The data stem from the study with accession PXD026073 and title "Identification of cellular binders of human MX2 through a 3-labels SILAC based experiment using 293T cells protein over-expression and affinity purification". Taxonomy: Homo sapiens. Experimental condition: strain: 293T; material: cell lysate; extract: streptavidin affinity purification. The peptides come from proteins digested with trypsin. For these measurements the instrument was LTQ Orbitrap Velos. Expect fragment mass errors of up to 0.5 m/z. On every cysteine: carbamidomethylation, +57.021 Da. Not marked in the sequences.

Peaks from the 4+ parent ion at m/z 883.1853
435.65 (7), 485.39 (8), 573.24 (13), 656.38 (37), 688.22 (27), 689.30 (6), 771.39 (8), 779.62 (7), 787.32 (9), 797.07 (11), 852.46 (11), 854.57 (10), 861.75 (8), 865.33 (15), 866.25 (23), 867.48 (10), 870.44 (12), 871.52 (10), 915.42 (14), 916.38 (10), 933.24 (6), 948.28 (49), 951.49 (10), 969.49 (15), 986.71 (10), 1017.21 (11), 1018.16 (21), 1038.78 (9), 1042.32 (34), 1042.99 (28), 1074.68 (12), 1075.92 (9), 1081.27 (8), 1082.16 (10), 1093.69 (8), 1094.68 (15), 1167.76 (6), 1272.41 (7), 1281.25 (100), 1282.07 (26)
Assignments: {"1281.25": "y24++", "688.22": "y6", "969.49": "b9", "573.24": "y5", "870.44": "b8", "852.46": "b8-H2O", "1082.16": "b21-H2O++ or y20++", "951.49": "b9-H2O", "787.32": "y7", "485.39": "b9++", "771.39": "b7", "435.65": "b8++", "933.24": "y17++", "689.30": "y6 13C"}
Possible peptides:
  QETISLVVVPSNVDIATTEALSM[Oxidation]AQEVDPEGDR (strong)
Formula: C148H245N39O58S | Mass error: -0.6 ppm | Bonds covered: 7 of 32 | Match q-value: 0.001 | Measured neutral mass: 3528.712 Da